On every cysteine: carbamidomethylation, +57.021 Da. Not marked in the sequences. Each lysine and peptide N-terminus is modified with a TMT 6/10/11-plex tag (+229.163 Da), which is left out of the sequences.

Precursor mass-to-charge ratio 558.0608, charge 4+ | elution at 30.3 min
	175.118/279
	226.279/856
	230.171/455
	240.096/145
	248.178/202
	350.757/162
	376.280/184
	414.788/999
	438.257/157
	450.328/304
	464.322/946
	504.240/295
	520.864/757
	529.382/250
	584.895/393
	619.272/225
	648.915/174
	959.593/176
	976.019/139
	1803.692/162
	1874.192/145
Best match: KIQVLQQQADDAEER
Posterior probability: 99%
Modified residues: only the fixed ones
Formula: C89[13C]8H163N25[15N]2O32
Theoretical neutral mass: 2228.2167 Da
Precursor error: -1.1 ppm
Backbone bonds with an ion: 9 of 14
Order not fixed by the main ion series: K1-I2, Q8-D10, A12-E14
Assigned peaks: 175.12 is y1, 504.24 is y4, 619.27 is y5, 350.76 is b2²⁺, 414.79 is b3²⁺, 464.32 is b4²⁺, 520.86 is b5²⁺, 584.90 is b6²⁺, 648.92 is b7²⁺, 230.17 is intact tag

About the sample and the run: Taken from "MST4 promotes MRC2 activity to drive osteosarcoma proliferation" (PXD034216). Sample from Homo sapiens. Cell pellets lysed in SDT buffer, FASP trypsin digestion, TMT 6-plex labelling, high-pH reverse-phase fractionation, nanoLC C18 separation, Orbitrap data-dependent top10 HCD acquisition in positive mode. The sample: strain: SaOS-2; material: osteosarcoma cells; tmt mix: MST4 overexpression and empty vector control, three replicates each. Peptides were generated by digestion with trypsin. The instrument in this experiment was Orbitrap Fusion; ions were fragmented by HCD.